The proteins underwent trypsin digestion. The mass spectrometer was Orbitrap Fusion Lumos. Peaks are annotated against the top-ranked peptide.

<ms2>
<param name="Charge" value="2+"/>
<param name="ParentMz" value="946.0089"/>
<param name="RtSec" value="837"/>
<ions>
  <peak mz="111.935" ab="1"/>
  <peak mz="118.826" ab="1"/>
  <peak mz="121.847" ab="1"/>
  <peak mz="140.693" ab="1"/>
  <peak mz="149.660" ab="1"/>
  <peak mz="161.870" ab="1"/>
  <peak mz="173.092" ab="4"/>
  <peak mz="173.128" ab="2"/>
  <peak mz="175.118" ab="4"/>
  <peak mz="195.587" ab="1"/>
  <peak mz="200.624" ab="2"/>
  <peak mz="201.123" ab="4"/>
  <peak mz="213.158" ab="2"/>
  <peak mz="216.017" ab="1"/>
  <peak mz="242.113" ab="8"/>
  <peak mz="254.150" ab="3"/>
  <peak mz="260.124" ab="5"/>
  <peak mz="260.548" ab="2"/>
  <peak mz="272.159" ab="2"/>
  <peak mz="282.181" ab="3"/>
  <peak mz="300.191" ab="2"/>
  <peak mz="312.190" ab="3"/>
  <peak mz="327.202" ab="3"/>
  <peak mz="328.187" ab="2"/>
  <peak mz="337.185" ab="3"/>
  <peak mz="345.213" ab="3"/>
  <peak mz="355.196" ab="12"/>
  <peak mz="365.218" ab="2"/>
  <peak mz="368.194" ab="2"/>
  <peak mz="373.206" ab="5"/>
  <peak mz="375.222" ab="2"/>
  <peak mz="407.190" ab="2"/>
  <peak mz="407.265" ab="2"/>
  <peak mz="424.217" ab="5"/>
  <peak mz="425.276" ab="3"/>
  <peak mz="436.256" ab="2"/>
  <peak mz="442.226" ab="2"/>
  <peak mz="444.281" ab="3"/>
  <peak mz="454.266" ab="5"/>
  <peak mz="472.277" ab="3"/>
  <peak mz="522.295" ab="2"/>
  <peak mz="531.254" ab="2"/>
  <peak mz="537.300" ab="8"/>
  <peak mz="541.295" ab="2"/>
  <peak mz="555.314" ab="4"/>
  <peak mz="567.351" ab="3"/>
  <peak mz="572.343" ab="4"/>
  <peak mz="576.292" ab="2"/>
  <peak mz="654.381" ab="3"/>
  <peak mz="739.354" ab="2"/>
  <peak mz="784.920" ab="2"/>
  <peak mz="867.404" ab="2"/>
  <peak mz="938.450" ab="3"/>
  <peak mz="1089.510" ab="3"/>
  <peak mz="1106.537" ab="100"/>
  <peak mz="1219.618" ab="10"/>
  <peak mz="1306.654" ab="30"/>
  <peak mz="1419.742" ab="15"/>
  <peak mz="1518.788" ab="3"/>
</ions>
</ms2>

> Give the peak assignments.
173.092  b2
173.128  int(SL-CO)
175.118  y1
201.123  int(SL)
213.158  int(LV)
242.113  b3-H2O
254.150  int(ASL-H2O)
260.124  b3
272.159  int(ASL)
282.181  int(LPA)
300.191  int(SLV)
345.213  a4
355.196  b4-H2O
368.194  int(PAAQ)
373.206  b4
444.281  a5
454.266  b5-H2O
472.277  b5
531.254  int(PAAQY)
567.351  b6-H2O
576.292  y4
654.381  b7-H2O
739.354  y5
867.404  y6
938.450  y7
1089.510  y9-NH3
1106.537  y9
1219.618  y10
1306.654  y11
1419.742  y12
1518.788  y13

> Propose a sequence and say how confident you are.
TASLVLSLPAAQYC[Carbamidomethyl]LQR
Certainty: secure
Lower-ranked matches: none in contention